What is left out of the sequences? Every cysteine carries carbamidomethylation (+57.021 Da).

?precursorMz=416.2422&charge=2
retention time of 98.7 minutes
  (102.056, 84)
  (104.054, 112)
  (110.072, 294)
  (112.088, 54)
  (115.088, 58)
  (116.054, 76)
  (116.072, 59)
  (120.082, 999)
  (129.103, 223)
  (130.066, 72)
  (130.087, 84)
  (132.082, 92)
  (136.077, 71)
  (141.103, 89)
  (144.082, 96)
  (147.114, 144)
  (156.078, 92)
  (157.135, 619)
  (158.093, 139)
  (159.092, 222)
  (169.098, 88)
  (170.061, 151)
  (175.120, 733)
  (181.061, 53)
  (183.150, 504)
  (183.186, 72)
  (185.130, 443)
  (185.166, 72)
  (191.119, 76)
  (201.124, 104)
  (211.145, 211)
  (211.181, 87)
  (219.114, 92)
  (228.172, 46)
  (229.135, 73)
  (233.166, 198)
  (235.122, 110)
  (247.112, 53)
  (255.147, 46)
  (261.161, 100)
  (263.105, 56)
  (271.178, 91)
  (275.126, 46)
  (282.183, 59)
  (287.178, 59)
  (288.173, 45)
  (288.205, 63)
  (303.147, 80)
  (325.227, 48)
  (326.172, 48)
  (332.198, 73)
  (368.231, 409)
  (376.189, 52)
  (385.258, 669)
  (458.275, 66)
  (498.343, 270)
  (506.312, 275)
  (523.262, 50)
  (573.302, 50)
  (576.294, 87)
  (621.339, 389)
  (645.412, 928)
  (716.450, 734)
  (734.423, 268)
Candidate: DAFLPLR - high
Bond coverage: 6 of 6
Interpreted peaks: immonium R-NH3 (112.088); immonium F (120.082); y1-NH3 (158.093); y1 (175.120); int LP-CO (183.150); int AF-CO (191.119); int LP (211.145); int AF (219.114); int FL-CO (233.166); int FL (261.161); y2-NH3 (271.178); y2 (288.205); int AFL (332.198); y3-NH3 (368.231); y3 (385.258); y4 (498.343); y5 (645.412); y6 (716.450)

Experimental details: Organism of origin: Candida albicans. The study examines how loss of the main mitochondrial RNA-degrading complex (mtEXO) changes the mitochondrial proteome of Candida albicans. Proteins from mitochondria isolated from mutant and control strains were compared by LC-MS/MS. The sample: material: isolated mitochondria; extract: FASP trypsin digest. Enzyme: trypsin. Fragmentation: HCD; instrument: LTQ Orbitrap Elite.